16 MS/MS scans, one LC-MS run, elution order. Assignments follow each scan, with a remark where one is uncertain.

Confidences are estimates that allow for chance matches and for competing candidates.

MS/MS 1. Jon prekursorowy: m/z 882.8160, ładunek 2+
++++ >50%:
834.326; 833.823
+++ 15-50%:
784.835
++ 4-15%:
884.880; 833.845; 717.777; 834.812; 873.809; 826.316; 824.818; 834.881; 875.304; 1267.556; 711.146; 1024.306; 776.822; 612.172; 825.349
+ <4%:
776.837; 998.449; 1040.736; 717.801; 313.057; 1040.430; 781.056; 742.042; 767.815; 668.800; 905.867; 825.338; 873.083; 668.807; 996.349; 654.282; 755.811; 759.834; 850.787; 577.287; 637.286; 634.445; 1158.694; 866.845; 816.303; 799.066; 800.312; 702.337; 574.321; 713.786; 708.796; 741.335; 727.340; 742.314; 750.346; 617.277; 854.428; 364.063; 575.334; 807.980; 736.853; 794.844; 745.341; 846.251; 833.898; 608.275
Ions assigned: y5 at 574.321; y8 +KES[Phospho] at 998.449; y11 +PDG at 1267.556; y12^2 +S[Phospho] at 717.777; b8 at 1024.306; y12-H3PO4^2 at 668.800; b2-H2O at 313.057; b5-H3PO4 at 612.172; parent-H3PO4^2 at 833.823; parent-H2O^2 at 873.809; parent-H3PO4^2 M+1 at 834.326
Proposed peptides:
1) SY[Phospho]S[Phospho]PDGKES[Phospho]PSDKK | long shot
2) S[Phospho]YS[Phospho]PDGKES[Phospho]PSDKK | long shot
3) SY[Phospho]S[Phospho]PDGKESPS[Phospho]DKK | long shot
4) S[Phospho]Y[Phospho]SPDGKES[Phospho]PSDKK | long shot
The site of the modification is ambiguous.

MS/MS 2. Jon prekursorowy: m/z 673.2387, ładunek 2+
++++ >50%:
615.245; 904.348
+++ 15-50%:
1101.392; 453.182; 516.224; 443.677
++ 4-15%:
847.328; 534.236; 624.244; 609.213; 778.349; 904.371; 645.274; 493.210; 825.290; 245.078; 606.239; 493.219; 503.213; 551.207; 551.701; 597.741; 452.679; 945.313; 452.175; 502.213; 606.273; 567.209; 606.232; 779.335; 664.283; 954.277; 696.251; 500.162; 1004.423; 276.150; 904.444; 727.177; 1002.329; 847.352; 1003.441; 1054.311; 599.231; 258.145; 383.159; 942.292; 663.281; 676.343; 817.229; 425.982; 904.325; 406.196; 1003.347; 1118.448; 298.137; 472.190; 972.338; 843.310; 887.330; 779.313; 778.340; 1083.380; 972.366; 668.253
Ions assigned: y2 +EK at 276.150; y4 +EE at 534.236; y5 +E at 663.281; y7 +S[Phospho]D at 945.313; y8 +G at 1002.329; y9 +V at 1101.392; y9^2 at 551.207; b2 +ED at 245.078; y2-H2O at 258.145; y4-H2O at 516.224; y5-H2O at 645.274; y7-H3PO4 at 847.328; y8-H3PO4 at 904.348; y8-H3PO4^2 at 452.679; y9-H3PO4 at 1003.441; y9-H2O at 1083.380; y9-H3PO4^2 at 502.213; y10-H3PO4 at 1118.448; b4-H2O at 383.159; b8-H3PO4 at 843.310; b9-H3PO4 at 972.338; parent-H3PO4^2 at 624.244
Proposed peptides:
1) EDVGS[Phospho]DEEEEK | near certain

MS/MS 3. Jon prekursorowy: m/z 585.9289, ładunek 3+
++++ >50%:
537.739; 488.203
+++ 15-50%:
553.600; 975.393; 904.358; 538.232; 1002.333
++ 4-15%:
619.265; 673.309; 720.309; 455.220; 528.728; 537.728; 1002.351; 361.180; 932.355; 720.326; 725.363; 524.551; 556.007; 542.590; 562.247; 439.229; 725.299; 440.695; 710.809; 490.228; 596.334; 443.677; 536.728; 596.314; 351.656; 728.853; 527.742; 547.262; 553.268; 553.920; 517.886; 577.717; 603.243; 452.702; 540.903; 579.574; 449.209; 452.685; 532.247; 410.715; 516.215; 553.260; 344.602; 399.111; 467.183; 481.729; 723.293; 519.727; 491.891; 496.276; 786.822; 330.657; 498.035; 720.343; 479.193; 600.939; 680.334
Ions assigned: y5 at 596.314; y6 +E at 725.363; y8^2 +PS at 455.220; y10^2 +ES[Phospho] at 603.243; y13^3 +QHT at 524.551; y14^3 +L at 562.247; b6 at 680.334; b9^2 +S[Phospho]PS at 516.215; y12-H3PO4^2 at 673.309; parent-H3PO4^3 at 553.268
Proposed peptides:
1) ALQHTES[Phospho]PSETNKPH | toss-up
2) ALQHTESPS[Phospho]ETNKPH | long shot
The site of the modification is ambiguous.

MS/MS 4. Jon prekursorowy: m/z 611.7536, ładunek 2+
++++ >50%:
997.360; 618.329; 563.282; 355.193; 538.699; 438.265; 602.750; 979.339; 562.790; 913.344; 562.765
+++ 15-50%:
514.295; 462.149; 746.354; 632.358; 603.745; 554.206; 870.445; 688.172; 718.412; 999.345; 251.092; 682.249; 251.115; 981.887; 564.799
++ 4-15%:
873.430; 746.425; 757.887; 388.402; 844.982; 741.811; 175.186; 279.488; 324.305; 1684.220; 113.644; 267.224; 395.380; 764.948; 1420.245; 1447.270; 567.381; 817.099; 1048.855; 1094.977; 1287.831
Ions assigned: y4 at 682.249; y7 +EDA at 997.360; b3 +PKE at 355.193; b7 at 913.344; b8^2 +Y at 538.699; y7-H2O at 979.339; parent-H3PO4^2 at 562.765; parent-H2O^2 at 602.750
Proposed peptides:
1) PKEDAY[Phospho]EYK | toss-up
2) PKEDAYEY[Phospho]K | long shot
The site of the modification is ambiguous.

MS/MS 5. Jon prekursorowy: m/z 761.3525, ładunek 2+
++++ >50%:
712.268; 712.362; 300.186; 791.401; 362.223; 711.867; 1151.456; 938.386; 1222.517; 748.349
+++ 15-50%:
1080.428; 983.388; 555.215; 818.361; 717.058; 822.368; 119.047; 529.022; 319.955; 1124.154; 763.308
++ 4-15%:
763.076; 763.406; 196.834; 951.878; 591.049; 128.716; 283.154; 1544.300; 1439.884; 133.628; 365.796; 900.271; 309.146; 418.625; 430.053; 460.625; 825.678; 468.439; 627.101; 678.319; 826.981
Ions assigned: y9 at 983.388; y10 +P at 1080.428; y11 +A at 1151.456; y12 +A at 1222.517; b3 +SLV at 300.186; b8 at 763.406; y8-H3PO4 at 748.349; parent-H3PO4^2 at 712.362
Proposed peptides:
1) SLVAAPHSSSSSPS[Phospho]K | long shot
2) SLVAAPHSSSSS[Phospho]PSK | long shot
3) SLVAAPHSSS[Phospho]SSPSK | long shot
4) SLVAAPHSS[Phospho]SSSPSK | long shot
The site of the modification is ambiguous.

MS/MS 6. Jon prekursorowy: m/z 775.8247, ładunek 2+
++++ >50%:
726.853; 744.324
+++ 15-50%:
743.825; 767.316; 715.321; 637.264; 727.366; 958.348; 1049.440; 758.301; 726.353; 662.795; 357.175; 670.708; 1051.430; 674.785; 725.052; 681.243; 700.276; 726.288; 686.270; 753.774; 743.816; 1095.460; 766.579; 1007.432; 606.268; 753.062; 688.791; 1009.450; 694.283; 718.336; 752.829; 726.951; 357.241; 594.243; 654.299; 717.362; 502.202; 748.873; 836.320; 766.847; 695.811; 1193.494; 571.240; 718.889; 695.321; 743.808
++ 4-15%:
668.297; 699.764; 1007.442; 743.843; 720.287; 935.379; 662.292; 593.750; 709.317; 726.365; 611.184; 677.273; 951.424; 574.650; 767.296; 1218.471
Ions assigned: y6 at 836.320; y7 +V at 935.379; y8 +N at 1049.440; y9^2 +H at 593.750; y10^2 +S at 637.264; y11^2 +N at 694.283; b4 at 502.202; b6 +NV at 715.321; b7 +Y[Phospho] at 958.348; b9 +IM[Oxidation] at 1218.471; y11-CH4SO^2 at 662.292; parent-CH4SO^2 at 743.816; parent-NH3^2 at 767.316; y11-CH4SO^2 M+1 at 662.795
Proposed peptides:
1) YNSHNVY[Phospho]IM[Oxidation]ADK | near certain

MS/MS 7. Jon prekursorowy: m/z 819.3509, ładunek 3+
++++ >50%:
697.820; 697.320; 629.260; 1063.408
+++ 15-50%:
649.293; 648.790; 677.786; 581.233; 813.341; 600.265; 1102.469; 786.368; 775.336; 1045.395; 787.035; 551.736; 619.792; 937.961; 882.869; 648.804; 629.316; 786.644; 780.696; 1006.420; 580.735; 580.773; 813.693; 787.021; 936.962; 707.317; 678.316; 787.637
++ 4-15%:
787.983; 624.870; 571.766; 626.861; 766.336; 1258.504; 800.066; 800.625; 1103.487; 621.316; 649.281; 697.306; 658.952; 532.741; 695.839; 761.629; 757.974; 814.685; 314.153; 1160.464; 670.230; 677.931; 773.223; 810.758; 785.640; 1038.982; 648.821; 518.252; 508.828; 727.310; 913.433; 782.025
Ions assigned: y11 at 1160.464; b9 at 1102.469; b9^2 at 551.736; b10^2 +P at 600.265; b11^2 +P at 648.790; y5-H2O at 518.252; parent-H2O^3 at 813.341
Proposed peptides:
1) DFHGHHHHPPPT[Phospho]PASSTVSTTE | long shot
2) DFHGHHHHPPPTPASSTVS[Phospho]TTE | long shot
3) DFHGHHHHPPPTPASS[Phospho]TVSTTE | long shot
4) DFHGHHHHPPPTPAS[Phospho]STVSTTE | long shot
The site of the modification is ambiguous.

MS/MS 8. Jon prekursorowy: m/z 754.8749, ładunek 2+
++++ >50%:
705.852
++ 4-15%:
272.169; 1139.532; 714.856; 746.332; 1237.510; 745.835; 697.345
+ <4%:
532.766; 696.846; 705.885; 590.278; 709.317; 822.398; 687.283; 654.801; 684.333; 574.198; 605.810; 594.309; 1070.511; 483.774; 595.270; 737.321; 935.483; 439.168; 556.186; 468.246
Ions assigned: y2 +PR at 272.169; y3 +S[Phospho] at 439.168; y5 +GV at 595.270; y8 +GIG at 822.398
Proposed peptides:
1) MGLLSPSGIGGVS[Phospho]PR picked at isotope +1 | toss-up

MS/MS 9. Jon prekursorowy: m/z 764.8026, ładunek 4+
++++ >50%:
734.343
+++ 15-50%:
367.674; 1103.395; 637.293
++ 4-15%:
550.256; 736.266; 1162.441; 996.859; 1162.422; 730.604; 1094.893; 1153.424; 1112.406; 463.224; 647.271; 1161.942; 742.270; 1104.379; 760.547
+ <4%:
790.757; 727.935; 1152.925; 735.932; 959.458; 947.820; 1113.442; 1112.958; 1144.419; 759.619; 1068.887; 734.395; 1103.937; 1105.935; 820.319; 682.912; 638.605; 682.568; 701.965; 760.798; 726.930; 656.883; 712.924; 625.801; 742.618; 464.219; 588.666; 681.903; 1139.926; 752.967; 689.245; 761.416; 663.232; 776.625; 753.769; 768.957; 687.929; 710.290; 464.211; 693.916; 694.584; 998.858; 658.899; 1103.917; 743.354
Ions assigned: b9-H2O at 1104.379
Proposed peptides:
1) C[Carbamidomethyl]VC[Carbamidomethyl]FPGY[Phospho]TGPSC[Carbamidomethyl]GWPSC[Carbamidomethyl]PGDC[Carbamidomethyl]QGRGR picked at isotope +1 | long shot
2) C[Carbamidomethyl]VC[Carbamidomethyl]FPGYTGPSC[Carbamidomethyl]GWPS[Phospho]C[Carbamidomethyl]PGDC[Carbamidomethyl]QGRGR picked at isotope +1 | long shot
The site of the modification is ambiguous.

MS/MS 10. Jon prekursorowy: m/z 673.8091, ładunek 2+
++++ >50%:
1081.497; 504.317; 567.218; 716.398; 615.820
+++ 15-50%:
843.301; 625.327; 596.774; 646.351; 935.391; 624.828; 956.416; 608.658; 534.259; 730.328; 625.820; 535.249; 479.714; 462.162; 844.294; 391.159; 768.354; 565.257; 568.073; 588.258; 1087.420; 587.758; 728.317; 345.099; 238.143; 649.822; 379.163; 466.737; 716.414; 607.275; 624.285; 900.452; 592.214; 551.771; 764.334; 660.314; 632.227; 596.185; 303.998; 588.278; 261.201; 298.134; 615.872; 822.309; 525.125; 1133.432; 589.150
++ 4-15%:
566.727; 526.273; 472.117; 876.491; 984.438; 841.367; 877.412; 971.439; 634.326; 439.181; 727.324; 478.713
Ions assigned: y4 at 504.317; y6 +PD at 716.398; y8 +S[Phospho]T at 984.438; y9 +P at 1081.497; b7 at 843.301; b9 +PF at 1087.420; y10-NH3^2 at 596.774; b8-NH3^2 at 462.162; b10-H3PO4^2 at 551.771; parent-H3PO4^2 at 624.828; parent-H3PO4^2 M+1 at 625.327
Proposed peptides:
1) HQPS[Phospho]TPDPFLK | toss-up
2) HQPST[Phospho]PDPFLK | toss-up
The site of the modification is ambiguous.

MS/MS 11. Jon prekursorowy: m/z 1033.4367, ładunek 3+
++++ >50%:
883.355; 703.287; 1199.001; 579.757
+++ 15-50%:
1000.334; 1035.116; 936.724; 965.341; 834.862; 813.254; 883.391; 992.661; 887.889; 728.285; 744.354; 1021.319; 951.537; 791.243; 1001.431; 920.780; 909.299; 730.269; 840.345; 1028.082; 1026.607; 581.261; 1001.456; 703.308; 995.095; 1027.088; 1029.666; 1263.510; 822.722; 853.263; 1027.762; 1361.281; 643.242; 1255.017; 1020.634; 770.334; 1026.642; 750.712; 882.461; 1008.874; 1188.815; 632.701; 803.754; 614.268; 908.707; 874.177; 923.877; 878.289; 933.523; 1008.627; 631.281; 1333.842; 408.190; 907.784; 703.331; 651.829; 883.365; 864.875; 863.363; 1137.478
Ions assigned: y6 at 863.363; y9^2 +PPT at 579.757; y14^2 at 883.355; b7 at 703.287; y10-H3PO4^2 at 614.268; y15-H2O^2 at 923.877; parent-NH3^3 at 1027.762
Proposed peptides:
1) TSADAQEPAS[Phospho]PVVSPQQS[Phospho]PPTS[Phospho]PHTWR | long shot
2) TSADAQEPASPVVS[Phospho]PQQS[Phospho]PPTS[Phospho]PHTWR | long shot
The site of the modification is ambiguous.

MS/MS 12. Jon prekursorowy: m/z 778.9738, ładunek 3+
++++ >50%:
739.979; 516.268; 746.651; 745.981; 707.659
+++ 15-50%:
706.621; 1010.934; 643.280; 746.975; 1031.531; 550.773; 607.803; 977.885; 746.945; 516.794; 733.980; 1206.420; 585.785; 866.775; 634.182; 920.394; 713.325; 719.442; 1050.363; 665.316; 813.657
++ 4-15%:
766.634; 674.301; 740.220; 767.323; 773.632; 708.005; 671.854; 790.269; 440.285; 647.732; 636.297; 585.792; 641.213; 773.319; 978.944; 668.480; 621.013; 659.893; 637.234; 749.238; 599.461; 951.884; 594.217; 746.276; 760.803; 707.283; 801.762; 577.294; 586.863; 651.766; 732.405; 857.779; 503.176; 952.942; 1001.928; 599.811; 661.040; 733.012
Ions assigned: no ion series assigned
Proposed peptides: not identified

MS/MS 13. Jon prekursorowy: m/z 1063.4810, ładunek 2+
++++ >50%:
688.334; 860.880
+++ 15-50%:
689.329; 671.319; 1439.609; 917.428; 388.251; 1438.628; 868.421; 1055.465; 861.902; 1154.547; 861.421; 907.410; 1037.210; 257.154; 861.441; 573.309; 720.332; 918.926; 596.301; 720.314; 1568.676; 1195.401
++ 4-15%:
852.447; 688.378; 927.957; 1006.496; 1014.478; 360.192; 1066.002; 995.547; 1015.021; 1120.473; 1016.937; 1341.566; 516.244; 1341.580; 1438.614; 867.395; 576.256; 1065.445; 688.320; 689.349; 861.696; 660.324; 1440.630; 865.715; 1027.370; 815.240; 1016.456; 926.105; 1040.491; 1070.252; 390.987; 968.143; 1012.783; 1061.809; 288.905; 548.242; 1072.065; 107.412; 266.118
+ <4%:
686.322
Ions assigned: y5 at 573.309; y7 +T[Phospho]L at 867.395; y9 +ST at 1055.465; y10 +V at 1154.547; y12 +HM[Oxidation] at 1438.628; b7 at 688.320; a7 at 660.324; parent-H3PO4^2 at 1014.478
Proposed peptides:
1) STSTPN[Deamidated]VHM[Oxidation]VSTT[Phospho]LPVDSR | long shot
2) STSTPNVHM[Oxidation]VSTT[Phospho]LPVDSR picked at isotope +1 | long shot
Either deamidation, or the instrument picked a heavier isotope.

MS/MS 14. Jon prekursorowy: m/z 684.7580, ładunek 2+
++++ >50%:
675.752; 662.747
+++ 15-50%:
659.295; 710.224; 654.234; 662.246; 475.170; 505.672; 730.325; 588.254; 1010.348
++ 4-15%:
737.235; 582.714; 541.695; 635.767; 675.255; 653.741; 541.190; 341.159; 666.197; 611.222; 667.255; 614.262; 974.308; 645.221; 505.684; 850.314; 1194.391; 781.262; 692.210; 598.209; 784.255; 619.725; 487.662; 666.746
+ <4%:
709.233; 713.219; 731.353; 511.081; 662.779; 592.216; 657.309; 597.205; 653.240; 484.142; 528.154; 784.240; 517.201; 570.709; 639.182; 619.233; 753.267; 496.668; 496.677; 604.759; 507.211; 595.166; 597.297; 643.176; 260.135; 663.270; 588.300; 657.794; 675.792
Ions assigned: no ion series assigned
Proposed peptides: unassigned

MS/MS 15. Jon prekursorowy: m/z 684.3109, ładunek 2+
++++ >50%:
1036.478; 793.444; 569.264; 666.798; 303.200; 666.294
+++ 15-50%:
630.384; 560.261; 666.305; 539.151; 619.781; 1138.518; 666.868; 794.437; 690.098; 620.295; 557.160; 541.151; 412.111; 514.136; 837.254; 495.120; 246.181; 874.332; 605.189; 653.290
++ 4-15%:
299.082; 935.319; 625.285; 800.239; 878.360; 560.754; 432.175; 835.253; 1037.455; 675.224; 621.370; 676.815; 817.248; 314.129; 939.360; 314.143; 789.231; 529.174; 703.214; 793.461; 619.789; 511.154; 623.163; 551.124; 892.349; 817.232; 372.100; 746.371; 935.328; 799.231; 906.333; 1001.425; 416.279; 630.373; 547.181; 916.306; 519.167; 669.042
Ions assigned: y2 +VK at 246.181; y3 +G at 303.200; y6 +DVL at 630.384; y7 +Y at 793.444; y8 +Y[Phospho] at 1036.478; y9^2 +T at 569.264; y10^2 +T at 619.789; y9-H2O^2 at 560.261; y9-NH3^2 at 560.754; b3-H2O at 314.129; b4-H2O at 557.160; b6-H2O at 835.253; y10^2 M+1 at 620.295
Proposed peptides:
1) ETTY[Phospho]YDVLGVK | near certain

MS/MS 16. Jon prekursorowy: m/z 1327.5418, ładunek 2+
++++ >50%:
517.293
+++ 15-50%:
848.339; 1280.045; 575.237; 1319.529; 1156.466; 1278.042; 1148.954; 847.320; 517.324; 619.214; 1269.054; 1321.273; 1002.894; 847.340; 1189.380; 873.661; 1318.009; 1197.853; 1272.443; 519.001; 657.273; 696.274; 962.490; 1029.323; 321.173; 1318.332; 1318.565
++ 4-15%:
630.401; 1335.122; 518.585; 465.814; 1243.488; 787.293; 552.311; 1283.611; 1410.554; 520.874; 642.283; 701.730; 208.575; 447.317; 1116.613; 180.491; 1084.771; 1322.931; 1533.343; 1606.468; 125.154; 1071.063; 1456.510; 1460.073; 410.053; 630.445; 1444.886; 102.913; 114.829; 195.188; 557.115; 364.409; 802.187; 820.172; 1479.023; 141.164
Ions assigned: y3 +SSK at 321.173; y5 +PV at 517.293; y10 at 1156.466; y11 +S at 1243.488; b8 at 847.320; b13 at 1410.554; b6-H2O at 657.273; parent-H3PO4^2 at 1278.042; parent-H2O^2 at 1318.009
Proposed peptides:
1) VEEESTGDPFGFDSDDES[Phospho]LPVSSK picked at isotope +1 | toss-up

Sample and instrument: Source organism: Homo sapiens. Recorded for this sample: strain: HEK293T; material: cell lysate; extract: TiO2 phosphopeptide enrichment. Cleaved with trypsin.